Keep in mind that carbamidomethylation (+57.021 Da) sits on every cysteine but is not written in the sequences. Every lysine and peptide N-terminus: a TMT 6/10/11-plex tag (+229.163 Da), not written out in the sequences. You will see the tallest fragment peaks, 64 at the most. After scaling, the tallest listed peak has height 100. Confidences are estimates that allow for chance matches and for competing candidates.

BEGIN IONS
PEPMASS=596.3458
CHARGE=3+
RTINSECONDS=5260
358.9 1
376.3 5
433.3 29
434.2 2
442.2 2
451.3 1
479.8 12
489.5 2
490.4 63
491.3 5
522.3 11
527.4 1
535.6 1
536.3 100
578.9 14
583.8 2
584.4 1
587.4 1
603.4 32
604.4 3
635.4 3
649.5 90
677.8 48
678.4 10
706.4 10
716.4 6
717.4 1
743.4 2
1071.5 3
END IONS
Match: NHDFSAGLIIGGK
Reliability: 99%
Chemical formula: C75[13C]8H133N19[15N]2O22
Error: +0.7 ppm
Explained intensity: 89%
Precursor neutral mass: 1786.016 Da
Annotation: 376.3 is y1; 433.3 is y2; 434.2 is y2+i; 479.8 is b7^2 or y8^2; 490.4 is y3; 491.3 is y3+i; 536.3 is b8^2; 603.4 is y4; 604.4 is y4+i; 649.5 is b10^2; 677.8 is b11^2; 706.4 is b12^2; 716.4 is y5; 717.4 is y5+i; 743.4 is b4; 1071.5 is b8

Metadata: Organism: Homo sapiens. Conditions of this sample: run type: fraction series; strain: Jurkat; material: cells; health: T-cell acute lymphoblastic leukemia cell line; time: 4 hours; tmt channels: vehicle (DMSO) x3, ALV1 1 µM, ALV2 1 µM; fraction: 4. Proteins were digested with trypsin. The mass spectrometer used was Orbitrap Fusion Lumos, with CID as the fragmentation method. Low-resolution MS/MS; allow 0.5 m/z on fragment masses.